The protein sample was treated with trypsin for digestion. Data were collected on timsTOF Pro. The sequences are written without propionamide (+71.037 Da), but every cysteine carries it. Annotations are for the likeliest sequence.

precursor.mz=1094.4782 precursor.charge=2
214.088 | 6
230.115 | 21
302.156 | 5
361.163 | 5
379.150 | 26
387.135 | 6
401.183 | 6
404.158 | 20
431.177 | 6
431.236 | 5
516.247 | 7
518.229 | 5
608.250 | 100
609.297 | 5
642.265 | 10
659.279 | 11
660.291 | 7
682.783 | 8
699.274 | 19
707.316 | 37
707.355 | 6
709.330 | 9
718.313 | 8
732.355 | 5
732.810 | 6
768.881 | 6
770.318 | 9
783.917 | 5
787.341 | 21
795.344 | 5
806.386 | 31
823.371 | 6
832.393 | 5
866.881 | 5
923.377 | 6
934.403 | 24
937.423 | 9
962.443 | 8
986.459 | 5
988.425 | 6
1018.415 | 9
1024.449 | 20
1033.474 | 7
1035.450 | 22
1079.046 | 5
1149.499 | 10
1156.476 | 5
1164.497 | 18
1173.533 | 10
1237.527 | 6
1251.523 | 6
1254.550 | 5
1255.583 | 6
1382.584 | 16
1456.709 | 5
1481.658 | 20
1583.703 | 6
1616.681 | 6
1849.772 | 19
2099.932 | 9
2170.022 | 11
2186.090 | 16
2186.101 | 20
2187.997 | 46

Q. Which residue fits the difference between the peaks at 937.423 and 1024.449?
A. Measured gap 87.026 versus residue mass 87.032: a match to serine (S).

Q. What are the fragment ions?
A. 230.115 y_2 +PN, 404.158 y_3 +C, 608.250 y_5 +FG, 707.316 y_6 +V, 806.386 y_7 +V, 937.423 y_8 +M, 1024.449 y_9 +S, 1254.550 y_11 +TE, 431.177 b_3 +QCQ, 659.279 b_5 +DL, 787.341 b_7 +GA, 934.403 b_8 +F, 1035.450 b_9 +T, 1164.497 b_10 +E, 1251.523 b_11 +S, 1382.584 b_12 +M, 1481.658 b_13 +V, 387.135 y_3-NH3, 1237.527 y_11-NH3, 642.265 b_5-NH3, 699.274 b_6-NH3, 770.318 b_7-NH3, 1018.415 b_9-NH3

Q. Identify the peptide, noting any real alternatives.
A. QCQDLGAFTESMVVFGCPN
Chance of being right: 99%

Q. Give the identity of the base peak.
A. The annotation at m/z 608.250 is y_5, which stands for the last 5 residues (FGCPN), charge 1+.